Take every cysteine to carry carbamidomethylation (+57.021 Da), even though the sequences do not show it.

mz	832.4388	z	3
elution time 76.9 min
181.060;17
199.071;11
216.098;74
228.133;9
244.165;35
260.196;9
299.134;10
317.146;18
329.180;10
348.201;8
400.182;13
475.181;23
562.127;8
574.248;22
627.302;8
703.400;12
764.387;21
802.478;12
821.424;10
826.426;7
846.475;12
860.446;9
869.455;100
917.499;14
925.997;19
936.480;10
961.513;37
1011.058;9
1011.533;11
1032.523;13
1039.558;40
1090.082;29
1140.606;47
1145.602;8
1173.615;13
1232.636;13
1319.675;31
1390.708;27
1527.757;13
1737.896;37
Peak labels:
mz,ion
199.071,b2-NH3
216.098,b2
228.133,int GVA
244.165,y2
299.134,b3-H2O
317.146,b3
329.180,int TGVA
348.201,int PLH
400.182,b4-H2O
627.302,b7-H2O
703.400,y7
764.387,y15++
826.426,precursor-H2O+++
860.446,y17-H2O++
869.455,y17++
917.499,y9
925.997,y18++
961.513,y19++
1011.058,y20++
1032.523,y10
1039.558,y21++
1090.082,y22++
1140.606,y23++
1145.602,y11
1232.636,y12
1319.675,y13
1390.708,y14
1527.757,y15
1737.896,y17
Putative IDs:
* SQTTGVAIPLHASSLDDVSLASTPK, probability 99%
Mods: none; Elemental formula: C107H179N29O39; Monoisotopic mass: 2494.2915 Da; Matched intensity: 82%; Backbone bonds with an ion: 16 of 24; Source protein: Nucleoprotein TPR (TPR, P12270); Location: 619-643; Organism: Homo sapiens; Neutral mass: 2494.295 Da; Order not fixed by the main ion series: S1-Q2, P9-L10, D17-V18, S19-T23, P24-K25

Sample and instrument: Taxon: Homo sapiens. Fragmentation mode: HCD.